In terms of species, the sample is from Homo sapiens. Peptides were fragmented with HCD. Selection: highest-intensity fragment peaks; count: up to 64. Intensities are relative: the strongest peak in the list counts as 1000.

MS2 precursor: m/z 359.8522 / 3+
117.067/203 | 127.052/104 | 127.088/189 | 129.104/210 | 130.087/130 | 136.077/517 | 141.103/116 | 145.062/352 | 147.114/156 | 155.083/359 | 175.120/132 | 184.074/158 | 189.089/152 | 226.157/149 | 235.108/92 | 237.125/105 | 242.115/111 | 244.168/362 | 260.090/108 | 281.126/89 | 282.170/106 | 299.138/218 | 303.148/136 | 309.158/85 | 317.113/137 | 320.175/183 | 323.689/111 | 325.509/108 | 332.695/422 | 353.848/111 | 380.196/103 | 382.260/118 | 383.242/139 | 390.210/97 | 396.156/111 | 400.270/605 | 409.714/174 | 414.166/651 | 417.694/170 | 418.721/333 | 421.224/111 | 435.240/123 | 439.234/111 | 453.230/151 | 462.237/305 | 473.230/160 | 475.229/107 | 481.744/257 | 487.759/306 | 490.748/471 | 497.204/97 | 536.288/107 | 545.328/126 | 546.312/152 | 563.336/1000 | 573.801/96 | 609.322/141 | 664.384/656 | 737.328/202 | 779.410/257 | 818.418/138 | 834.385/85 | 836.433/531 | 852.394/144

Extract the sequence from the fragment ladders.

Precursor m/z = 359.8522, charge = 3+, neutral mass = 1076.535 Da.

y ions: C-terminus first, starting mass water plus a proton (19.018):
y1 147.114: +128.096 = K
y2 244.168: +97.054 = P
y3 400.270: +156.102 = R
y4 563.336: +163.066 = Y
y5 664.384: +101.048 = T
y6 779.410: +115.026 = D
y7 836.433: +57.023 = G
From the final y ion to the full peptide (MH+): 241.11 = residues left unassigned

b ladder (N-terminus first), start = proton (1.007):
b2 155.083: +154.076 = a gap that could be G + P
b3 242.115: +87.032 = S
b4 299.138: +57.023 = G
b5 414.166: +115.028 = D
b ion 834.385: +420.219 = residues left unassigned
Difference between MH+ less water and the last b ion: 225.15 = a gap that could be K + P

These steps get as far as <154.076>SGDTYRPK, leaving the gaps open.

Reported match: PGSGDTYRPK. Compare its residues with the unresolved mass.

- PG: calculated 154.074, observed 154.076
Whole peptide: calculated 1076.525 Da, measured 1076.535.

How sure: 99%
Ions assigned: {"y4": 563.336, "y5": 664.384, "b5": 414.166, "y3": 400.270, "y7": 836.433, "imm(Y)": 136.077, "y9²⁺": 490.748, "y5²⁺": 332.695, "y2": 244.168, "b2": 155.083, "GS internal": 145.062, "y7²⁺": 418.721, "y8²⁺": 462.237, "y6": 779.410, "y9-H2O²⁺": 481.744, "b4": 299.138, "y1-H2O": 129.104, "GS-CO internal": 117.067, "a2": 127.088, "YR internal": 320.175, "y7-H2O²⁺": 409.714, "b8²⁺": 417.694, "y1": 147.114, "y4-NH3": 546.312, "y8-H2O²⁺": 453.230, "y2-H2O": 226.157, "y3-NH3": 383.242, "y7-H2O": 818.418, "GSGD internal": 317.113, "y1-NH3": 130.087, "y4-H2O": 545.328, "y3-H2O": 382.260, "b3": 242.115, "y5-H2O²⁺": 323.689, "TYR internal": 421.224, "b5-H2O": 396.156, "p-H2O³⁺": 353.848, "SGD internal": 260.090, "y4²⁺": 282.170, "GS-H2O internal": 127.052, "y6²⁺": 390.210, "b6-H2O": 497.204, "b4-H2O": 281.126, "b8": 834.385}